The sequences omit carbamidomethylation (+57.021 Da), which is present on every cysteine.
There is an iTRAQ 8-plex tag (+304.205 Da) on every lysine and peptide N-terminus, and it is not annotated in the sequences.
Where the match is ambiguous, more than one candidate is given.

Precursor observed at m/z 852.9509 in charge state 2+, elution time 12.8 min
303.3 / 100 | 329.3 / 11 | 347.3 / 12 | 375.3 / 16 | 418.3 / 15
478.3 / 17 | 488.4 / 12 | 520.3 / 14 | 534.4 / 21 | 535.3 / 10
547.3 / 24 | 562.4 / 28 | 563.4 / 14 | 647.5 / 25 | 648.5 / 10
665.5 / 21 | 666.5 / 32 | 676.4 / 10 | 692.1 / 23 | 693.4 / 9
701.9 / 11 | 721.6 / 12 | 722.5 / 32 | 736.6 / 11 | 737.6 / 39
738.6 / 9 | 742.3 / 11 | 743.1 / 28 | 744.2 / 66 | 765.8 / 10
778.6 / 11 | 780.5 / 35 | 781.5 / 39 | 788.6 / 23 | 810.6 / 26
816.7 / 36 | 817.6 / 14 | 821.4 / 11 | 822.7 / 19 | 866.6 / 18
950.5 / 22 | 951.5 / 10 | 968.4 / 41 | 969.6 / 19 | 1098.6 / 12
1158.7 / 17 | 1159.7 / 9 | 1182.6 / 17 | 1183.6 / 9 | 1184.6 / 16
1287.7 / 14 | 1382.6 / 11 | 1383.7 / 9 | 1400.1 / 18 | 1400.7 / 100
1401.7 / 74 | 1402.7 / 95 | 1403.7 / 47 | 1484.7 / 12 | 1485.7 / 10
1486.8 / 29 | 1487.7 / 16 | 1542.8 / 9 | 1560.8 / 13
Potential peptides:
* KEYEEDGAR | 0.99
Elemental formula: C59[13C]14H117N19[15N]2O25 | Calculated monoisotopic mass: 1703.8940 Da | Precursor mass error: -4.0 ppm | Matched intensity: 32% | Bond coverage: 6 of 8 | Observed mass: 1703.887 Da | Residues the ladder does not order: G7-R9
Annotation:
y3: 303.3
y4: 418.3
y5: 547.3
y6: 676.4
b6^2: 701.9
b1: 737.6
b1 M+1: 738.6
y7-H2O: 821.4
b2: 866.6
y8: 968.4
y8 M+1: 969.6
b4: 1158.7
b4 M+1: 1159.7
b5: 1287.7
b6: 1402.7
b6 M+1: 1403.7

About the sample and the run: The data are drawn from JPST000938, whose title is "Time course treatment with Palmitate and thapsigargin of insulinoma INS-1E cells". Organism(s): Rattus rattus. The sample: material: INS-1E insulinoma cells; strain: INS-1E. Cleavage enzyme: trypsin. For these measurements the instrument was LTQ Orbitrap Velos and fragmentation was done by CID. Fragment m/z values are accurate only to about 0.5.